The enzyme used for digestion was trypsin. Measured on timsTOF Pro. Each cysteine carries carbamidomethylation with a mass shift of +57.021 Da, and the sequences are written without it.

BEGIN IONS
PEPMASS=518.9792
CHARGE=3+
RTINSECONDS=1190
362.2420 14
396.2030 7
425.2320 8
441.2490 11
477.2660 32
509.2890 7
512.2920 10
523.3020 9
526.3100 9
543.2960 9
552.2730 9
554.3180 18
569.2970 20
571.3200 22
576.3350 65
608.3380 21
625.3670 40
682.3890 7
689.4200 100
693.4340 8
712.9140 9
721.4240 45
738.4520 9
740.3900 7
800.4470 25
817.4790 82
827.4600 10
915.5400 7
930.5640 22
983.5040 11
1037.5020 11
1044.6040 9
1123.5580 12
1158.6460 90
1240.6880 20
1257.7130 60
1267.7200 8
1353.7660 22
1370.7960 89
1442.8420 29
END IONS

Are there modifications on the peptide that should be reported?
No reportable modification.

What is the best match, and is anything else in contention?
LALVNNLQIVDSKK [almost certain]

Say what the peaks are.
362.2420: y3 | 441.2490: internal LVNN | 477.2660: y4 | 571.3200: y10-NH3^2 | 576.3350: y5 | 608.3380: b6-NH3 | 625.3670: b6 | 689.4200: y6 | 712.9140: y13-NH3^2 | 721.4240: y13^2 | 738.4520: b7 | 800.4470: y7-NH3 | 817.4790: y7 | 930.5640: y8 | 1044.6040: y9 | 1158.6460: y10 | 1240.6880: y11-NH3 | 1257.7130: y11 | 1353.7660: y12-NH3 | 1370.7960: y12

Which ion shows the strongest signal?
The annotation at m/z 689.4200 is y6, which stands for the last 6 residues (IVDSKK), charge 1+.

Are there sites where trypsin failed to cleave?
Missed after K13; count 1.

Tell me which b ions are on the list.
b6 and b7.

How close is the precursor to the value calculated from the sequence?
Expected m/z 518.9786; deviation +1.1 ppm.